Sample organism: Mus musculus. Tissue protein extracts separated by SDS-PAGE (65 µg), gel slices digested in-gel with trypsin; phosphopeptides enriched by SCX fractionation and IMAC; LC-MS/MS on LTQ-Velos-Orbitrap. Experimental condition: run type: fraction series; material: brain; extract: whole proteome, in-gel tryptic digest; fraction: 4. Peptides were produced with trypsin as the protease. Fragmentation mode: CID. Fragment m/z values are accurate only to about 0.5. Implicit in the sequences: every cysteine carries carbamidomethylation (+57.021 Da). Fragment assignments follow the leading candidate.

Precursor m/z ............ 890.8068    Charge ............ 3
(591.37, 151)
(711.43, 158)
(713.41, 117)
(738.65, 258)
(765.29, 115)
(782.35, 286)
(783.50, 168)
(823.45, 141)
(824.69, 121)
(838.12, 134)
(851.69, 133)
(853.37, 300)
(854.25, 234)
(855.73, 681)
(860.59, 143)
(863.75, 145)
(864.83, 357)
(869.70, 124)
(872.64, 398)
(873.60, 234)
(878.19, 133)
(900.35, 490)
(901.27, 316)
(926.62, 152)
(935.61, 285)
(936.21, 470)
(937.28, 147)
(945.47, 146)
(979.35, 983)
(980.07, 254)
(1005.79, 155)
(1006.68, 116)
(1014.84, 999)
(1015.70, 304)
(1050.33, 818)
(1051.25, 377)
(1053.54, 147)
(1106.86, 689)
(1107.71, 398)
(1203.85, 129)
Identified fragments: b8 = 713.41; b9-H2O = 782.35; b9-H2O M+1 = 783.50; y16^2+ = 851.69; b17^2+ = 872.64; y17^2+ = 900.35; y10 = 926.62; y18^2+ = 935.61; y19^2+ = 979.35; y20^2+ = 1014.84; y21^2+ = 1050.33; y22^2+ = 1106.86
Peptide candidates: {"GAESILAASAPPQHQERPGAVAIGSVR selected as M+1": 0.45, "GAESILAASAPPQ[+0.9840]HQERPGAVAIGSVR": 0.35, "GAESILAASAPPQHQ[+0.9840]ERPGAVAIGSVR": 0.05}
Protein match: Ataxin-2-like protein (Atxn2l, Q7TQH0)
Protein positions: 72-98